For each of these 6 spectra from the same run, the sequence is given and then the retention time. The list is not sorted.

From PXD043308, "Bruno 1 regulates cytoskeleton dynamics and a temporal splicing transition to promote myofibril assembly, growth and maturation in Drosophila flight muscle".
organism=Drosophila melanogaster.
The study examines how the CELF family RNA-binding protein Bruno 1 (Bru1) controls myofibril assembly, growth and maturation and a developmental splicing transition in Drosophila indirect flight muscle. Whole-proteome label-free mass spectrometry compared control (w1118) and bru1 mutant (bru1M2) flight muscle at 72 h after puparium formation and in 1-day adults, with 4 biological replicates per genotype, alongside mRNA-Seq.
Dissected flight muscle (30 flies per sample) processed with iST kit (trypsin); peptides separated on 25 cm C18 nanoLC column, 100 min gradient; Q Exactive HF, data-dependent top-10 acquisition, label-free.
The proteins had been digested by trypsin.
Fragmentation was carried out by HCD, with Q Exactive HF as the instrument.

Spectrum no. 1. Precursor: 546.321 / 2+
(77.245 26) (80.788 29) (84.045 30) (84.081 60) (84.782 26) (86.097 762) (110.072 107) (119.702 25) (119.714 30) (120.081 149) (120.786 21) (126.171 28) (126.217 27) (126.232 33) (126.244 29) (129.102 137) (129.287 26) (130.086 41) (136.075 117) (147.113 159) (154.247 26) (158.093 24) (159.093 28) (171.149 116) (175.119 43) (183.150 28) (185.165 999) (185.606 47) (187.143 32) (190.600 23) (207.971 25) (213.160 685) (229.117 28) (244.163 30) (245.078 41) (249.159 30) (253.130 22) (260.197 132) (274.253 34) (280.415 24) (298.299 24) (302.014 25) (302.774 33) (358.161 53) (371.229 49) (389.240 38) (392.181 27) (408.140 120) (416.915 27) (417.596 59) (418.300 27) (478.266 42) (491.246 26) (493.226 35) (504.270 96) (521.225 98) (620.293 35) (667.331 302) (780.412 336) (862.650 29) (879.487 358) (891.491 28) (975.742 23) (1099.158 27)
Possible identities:
  VLVLYDEIK | confident, 99%
Peak annotations:
- imm(E-H2O), 84.045
- imm(K-NH3), 84.081
- imm(L/I), 86.097
- y_1-H2O, 129.102
- y_1-NH3, 130.086
- imm(Y), 136.075
- y_1, 147.113
- a_2, 185.165
- b_2, 213.160
- int DE, 245.078
- y_2, 260.197
- int DEI, 358.161
- y_3-H2O, 371.229
- y_3, 389.240
- int LYD, 392.181
- int YDE, 408.140
- y_4, 504.270
- int LYDE, 521.225
- y_5, 667.331
- y_6, 780.412
- y_7, 879.487
RT (min): 57.9

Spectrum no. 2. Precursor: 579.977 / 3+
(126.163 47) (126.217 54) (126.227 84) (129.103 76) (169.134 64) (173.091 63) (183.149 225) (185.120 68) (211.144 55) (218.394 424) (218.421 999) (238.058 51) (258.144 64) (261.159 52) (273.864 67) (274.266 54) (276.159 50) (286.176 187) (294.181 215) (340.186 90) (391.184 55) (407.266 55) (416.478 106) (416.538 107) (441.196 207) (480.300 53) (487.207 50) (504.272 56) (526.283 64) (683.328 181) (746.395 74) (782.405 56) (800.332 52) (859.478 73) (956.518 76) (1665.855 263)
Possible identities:
  PVDELEVPLELIDEK | confident, 99%
Peak annotations:
- y_1-H2O, 129.103
- a_2, 169.134
- y_2-H2O, 258.144
- y_2, 276.159
- int PLE, 340.186
- y_3, 391.184
- b_4, 441.196
- int DELE, 487.207
- y_4, 504.272
- b_6, 683.328
- y_6, 746.395
- b_7, 782.405
- y_7, 859.478
- y_8, 956.518
RT (min): 74.2

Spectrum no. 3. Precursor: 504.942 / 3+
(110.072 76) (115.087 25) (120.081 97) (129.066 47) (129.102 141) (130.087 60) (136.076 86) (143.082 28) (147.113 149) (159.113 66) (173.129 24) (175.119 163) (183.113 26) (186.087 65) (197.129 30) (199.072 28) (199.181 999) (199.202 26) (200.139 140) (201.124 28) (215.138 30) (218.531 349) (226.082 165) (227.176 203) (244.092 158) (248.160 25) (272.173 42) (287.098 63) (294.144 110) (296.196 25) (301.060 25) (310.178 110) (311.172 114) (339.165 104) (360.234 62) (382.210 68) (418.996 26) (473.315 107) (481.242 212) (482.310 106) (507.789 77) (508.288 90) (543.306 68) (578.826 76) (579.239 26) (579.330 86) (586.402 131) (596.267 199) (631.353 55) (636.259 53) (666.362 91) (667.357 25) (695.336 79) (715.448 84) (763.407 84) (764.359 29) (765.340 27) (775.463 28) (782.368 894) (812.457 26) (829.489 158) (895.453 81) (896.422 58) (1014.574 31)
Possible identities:
  ENIAAGQNELLK[Carbamidomethyl]R | probable, 90%
Peak annotations:
- y_1, 175.119
- b_2-H2O, 226.082
- b_2, 244.092
- b_3-H2O, 339.165
- y_2, 360.234
- y_3, 473.315
- b_5-H2O, 481.242
- y_8^2+, 507.789
- y_8^2+ M+1, 508.288
- y_9^2+, 543.306
- y_10^2+, 578.826
- y_10^2+ M+1, 579.330
- y_4, 586.402
- y_5, 715.448
- y_6-NH3, 812.457
- y_6, 829.489
- y_8, 1014.574
RT (min): 43.3

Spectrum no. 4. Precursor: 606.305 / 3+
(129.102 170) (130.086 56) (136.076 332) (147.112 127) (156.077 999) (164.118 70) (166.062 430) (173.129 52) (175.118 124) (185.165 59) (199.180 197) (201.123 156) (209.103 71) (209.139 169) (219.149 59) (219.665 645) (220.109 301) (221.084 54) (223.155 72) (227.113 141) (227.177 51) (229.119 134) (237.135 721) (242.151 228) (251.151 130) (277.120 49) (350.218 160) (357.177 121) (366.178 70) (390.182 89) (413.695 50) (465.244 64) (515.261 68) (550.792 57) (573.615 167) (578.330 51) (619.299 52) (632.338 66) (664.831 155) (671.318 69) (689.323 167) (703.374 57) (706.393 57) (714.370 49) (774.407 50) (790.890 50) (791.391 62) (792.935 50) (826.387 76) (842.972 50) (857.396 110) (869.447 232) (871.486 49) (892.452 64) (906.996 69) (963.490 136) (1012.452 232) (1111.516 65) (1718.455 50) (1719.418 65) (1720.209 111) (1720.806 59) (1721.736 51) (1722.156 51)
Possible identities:
  VHLDIQVGEHAIDYAH | confident, 99%
Peak annotations:
- imm(Y), 136.076
- y_1, 156.077
- int LD-CO, 201.123
- y_2-H2O, 209.103
- a_2, 209.139
- int HL-CO, 223.155
- y_2, 227.113
- int LD, 229.119
- b_2, 237.135
- int IQ, 242.151
- int HL, 251.151
- b_3, 350.218
- int DIQ, 357.177
- int HLD, 366.178
- y_3, 390.182
- y_7^2+, 413.695
- b_4, 465.244
- b_5, 578.330
- y_6-H2O, 671.318
- y_6, 689.323
- b_6, 706.393
- b_13^2+, 714.370
- y_14^2+, 790.890
- y_14^2+ M+1, 791.391
- y_7, 826.387
- y_9, 1012.452
- y_10, 1111.516
RT (min): 54.7

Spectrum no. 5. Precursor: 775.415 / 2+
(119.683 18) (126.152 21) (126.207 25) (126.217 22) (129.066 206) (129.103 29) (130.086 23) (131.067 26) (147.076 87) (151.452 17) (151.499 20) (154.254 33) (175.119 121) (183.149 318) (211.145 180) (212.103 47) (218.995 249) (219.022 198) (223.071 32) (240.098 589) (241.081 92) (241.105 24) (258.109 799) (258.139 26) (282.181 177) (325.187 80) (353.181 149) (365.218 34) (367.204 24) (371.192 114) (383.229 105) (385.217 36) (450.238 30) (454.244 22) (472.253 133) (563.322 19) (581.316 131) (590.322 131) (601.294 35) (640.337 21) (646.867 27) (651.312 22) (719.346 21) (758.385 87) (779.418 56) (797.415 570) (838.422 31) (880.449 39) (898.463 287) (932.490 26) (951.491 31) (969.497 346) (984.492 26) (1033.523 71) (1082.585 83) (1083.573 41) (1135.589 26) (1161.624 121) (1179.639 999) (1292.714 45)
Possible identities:
  EQLPLATPVESHTK | confident, 99%
Peak annotations:
- y_1-H2O, 129.103
- y_1-NH3, 130.086
- int LP-CO, 183.149
- int LP, 211.145
- b_2-H2O, 240.098
- b_2-NH3, 241.081
- b_2, 258.109
- int PLA, 282.181
- b_3-H2O, 353.181
- b_3, 371.192
- int PLAT, 383.229
- y_3, 385.217
- b_4-H2O, 450.238
- y_4-H2O, 454.244
- y_4, 472.253
- b_5-H2O, 563.322
- y_11-H2O^2+, 581.316
- y_11^2+, 590.322
- y_5, 601.294
- y_12^2+, 646.867
- int PVESHT, 651.312
- y_7, 797.415
- y_8-H2O, 880.449
- y_8, 898.463
- y_9-H2O, 951.491
- y_9, 969.497
- y_10, 1082.585
- y_11-H2O, 1161.624
- y_11, 1179.639
- y_12, 1292.714
RT (min): 45.3

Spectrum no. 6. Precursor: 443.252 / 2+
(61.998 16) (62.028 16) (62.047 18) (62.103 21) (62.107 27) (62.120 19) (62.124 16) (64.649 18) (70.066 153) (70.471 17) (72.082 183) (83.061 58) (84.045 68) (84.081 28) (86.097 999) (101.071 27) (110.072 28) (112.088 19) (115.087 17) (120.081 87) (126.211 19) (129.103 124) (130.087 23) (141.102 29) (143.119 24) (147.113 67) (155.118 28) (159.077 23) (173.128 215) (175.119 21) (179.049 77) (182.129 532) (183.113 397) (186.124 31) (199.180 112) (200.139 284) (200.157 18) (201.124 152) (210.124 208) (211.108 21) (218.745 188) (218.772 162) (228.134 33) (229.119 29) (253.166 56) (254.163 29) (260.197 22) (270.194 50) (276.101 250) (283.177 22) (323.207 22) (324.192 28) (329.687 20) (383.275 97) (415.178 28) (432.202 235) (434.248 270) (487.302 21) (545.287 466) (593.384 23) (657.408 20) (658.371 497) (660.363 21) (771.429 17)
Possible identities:
  QVLLRPC[Carbamidomethyl] | confident, 98%
Peak annotations:
- imm(P), 70.066
- imm(V), 72.082
- imm(Q-NH3), 84.045
- imm(L/I), 86.097
- a_1, 101.071
- imm(R-NH3), 112.088
- y_1, 179.049
- a_2, 200.139
- b_2-H2O, 210.124
- b_2-NH3, 211.108
- b_2, 228.134
- int RP, 254.163
- int LR, 270.194
- y_2, 276.101
- b_3-H2O, 323.207
- b_3-NH3, 324.192
- y_5^2+, 329.687
- int LLR, 383.275
- y_3-NH3, 415.178
- y_3, 432.202
- prec-H2O^2+, 434.248
- y_4, 545.287
- y_5, 658.371
RT (min): 41.0